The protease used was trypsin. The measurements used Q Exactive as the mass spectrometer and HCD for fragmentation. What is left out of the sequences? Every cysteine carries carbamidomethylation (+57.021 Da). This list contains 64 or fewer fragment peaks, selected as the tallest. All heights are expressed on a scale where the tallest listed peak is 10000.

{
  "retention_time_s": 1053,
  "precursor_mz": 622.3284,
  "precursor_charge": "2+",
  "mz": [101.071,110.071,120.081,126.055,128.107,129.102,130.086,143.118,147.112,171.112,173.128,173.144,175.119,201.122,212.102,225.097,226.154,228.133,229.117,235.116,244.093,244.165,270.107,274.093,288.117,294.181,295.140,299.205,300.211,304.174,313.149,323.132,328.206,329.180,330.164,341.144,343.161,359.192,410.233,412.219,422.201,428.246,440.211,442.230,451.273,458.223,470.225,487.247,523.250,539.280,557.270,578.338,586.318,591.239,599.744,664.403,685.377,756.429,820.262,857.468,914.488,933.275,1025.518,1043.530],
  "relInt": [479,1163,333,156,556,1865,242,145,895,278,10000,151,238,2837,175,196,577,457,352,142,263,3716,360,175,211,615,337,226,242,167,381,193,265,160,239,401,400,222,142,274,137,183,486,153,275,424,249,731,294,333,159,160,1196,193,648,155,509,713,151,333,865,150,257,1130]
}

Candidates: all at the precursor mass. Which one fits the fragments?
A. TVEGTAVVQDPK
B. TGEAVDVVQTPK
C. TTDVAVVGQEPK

The answer is A, TVEGTAVVQDPK. b and y ions matched to peaks: 12 for A, 4 for B and 4 for C.

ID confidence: 99%
Interpreted peaks: Imm-Q at 101.071, y1-18 at 129.102, y1-17 at 130.086, internal-AV-28 at 143.118, y1 at 147.112, internal-AV at 171.112, a2 at 173.128, b2 at 201.122, y2-18 at 226.154, internal-VQ at 228.133, internal-VE at 229.117, internal-QD at 244.093, y2 at 244.165, internal-EGT-18 at 270.107, internal-EGT at 288.117, internal-GTAV at 329.180, b3 at 330.164, internal-QDP at 341.144, internal-VQD at 343.161, y3 at 359.192, internal-VQDP at 440.211, internal-VVQD at 442.230, b5-18 at 470.225, y4 at 487.247, y5 at 586.318, y6 at 685.377, y7 at 756.429, y8 at 857.468, y9 at 914.488, y10-18 at 1025.518, y10 at 1043.530